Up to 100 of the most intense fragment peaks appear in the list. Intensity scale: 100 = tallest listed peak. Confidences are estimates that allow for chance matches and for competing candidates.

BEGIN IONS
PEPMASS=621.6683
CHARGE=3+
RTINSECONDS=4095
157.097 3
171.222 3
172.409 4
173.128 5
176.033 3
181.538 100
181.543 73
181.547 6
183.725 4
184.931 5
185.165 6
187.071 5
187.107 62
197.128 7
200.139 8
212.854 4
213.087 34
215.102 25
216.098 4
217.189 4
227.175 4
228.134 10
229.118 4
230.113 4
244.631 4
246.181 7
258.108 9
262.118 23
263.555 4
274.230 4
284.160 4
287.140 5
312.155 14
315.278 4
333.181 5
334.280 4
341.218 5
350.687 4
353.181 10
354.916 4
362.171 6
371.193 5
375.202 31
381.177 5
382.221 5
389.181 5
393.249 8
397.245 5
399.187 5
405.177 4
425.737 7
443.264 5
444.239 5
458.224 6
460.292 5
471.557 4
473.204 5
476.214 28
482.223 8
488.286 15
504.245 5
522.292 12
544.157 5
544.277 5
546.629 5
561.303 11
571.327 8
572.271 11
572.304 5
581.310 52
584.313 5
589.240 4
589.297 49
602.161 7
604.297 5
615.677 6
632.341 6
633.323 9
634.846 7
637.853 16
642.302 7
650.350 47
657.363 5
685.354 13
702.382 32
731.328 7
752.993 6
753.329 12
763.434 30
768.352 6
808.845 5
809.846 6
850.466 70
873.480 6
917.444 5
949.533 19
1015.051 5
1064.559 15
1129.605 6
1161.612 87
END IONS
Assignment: DVFNLLPDVSLQEFVK (high)
Calculated monoisotopic mass: 1861.9826 Da; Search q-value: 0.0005; Protein: 26S proteasome non-ATPase regulatory subunit 7 (PSMD7, P51665); Location: 232-247; Residues whose order the peaks leave open: D1-V2, V15-K16
Marked peaks:
mz,ion
187.107,a2
197.128,y3²⁺
200.139,internal NL-CO
213.087,internal PD
215.102,b2
227.175,internal LL
228.134,internal NL
230.113,internal QE-CO
246.181,y2
258.108,internal QE
262.118,internal FN
312.155,internal PDV
341.218,internal NLL
353.181,internal LQE-H2O
362.171,b3
371.193,internal LQE
375.202,internal FNL
382.221,y6²⁺
393.249,y3
399.187,internal PDVS
405.177,internal QEF
425.737,y7²⁺
458.224,internal SLQE
476.214,b4
488.286,internal FNLL
504.245,internal QEFV
522.292,y4
561.303,a5
572.271,b5-NH3
572.304,y10-H2O²⁺
581.310,y10²⁺
589.297,b5
632.341,y5-H2O
633.323,y5-NH3
637.853,y11²⁺
650.350,y5
685.354,b6-NH3
702.382,b6
763.434,y6
850.466,y7
949.533,y8
1064.559,y9
1161.612,y10

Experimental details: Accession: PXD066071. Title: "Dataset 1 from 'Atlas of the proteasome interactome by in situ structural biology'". Sample species: Homo sapiens. Protein digestion was performed with trypsin. Data acquired on Orbitrap Eclipse.